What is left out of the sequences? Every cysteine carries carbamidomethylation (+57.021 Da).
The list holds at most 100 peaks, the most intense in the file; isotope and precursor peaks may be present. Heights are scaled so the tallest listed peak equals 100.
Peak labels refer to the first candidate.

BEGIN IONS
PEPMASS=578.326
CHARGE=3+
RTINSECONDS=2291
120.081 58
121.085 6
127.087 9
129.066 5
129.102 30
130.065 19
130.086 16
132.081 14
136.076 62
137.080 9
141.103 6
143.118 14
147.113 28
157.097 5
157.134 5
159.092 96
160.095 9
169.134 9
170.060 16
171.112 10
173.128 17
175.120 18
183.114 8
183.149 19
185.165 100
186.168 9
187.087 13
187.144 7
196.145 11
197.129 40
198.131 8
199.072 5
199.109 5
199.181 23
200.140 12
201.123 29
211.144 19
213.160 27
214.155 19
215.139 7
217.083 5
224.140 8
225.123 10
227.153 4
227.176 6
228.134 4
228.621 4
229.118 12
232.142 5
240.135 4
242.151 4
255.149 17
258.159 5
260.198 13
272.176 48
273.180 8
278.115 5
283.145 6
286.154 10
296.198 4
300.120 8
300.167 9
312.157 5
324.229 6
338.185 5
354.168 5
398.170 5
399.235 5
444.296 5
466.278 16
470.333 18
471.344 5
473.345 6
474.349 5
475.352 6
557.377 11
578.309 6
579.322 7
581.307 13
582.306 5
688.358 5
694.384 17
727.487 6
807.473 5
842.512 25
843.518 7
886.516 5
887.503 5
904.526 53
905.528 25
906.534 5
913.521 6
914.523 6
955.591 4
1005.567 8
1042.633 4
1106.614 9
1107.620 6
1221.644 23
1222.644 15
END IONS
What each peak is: 175.120 [y1] | 338.185 [y2] | 466.278 [y3] | 581.307 [y4] | 694.384 [y5] | 807.473 [y6] | 904.526 [y7] | 1005.567 [y8] | 1106.614 [y9] | 1221.644 [y10] | 213.160 [b2] | 399.235 [b3] | 886.516 [y7-18] | 887.503 [y7-17] | 185.165 [a2] | 324.229 [internal-PLI] | 136.076 [imm. Y] | 159.092 [imm. W] | 137.080 [imm. Y 13C] | 160.095 [imm. W 13C] | 186.168 [a2 13C] | 582.306 [y4 13C] | 905.528 [y7 13C] | 906.534 [y7 13C2] | 1107.620 [y9 13C] | 1222.644 [y10 13C]
Putative peptide: IVWIDTTPLIDKYR
Assignment confidence: 99%
Elemental formula: C82H129N19O22
Matched intensity: 40%
Bonds covered: 12 of 13
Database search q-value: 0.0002
Measured neutral mass: 1731.956 Da

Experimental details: Protease: trypsin. The fragmentation method was HCD, and the measurements were made on Q Exactive HF.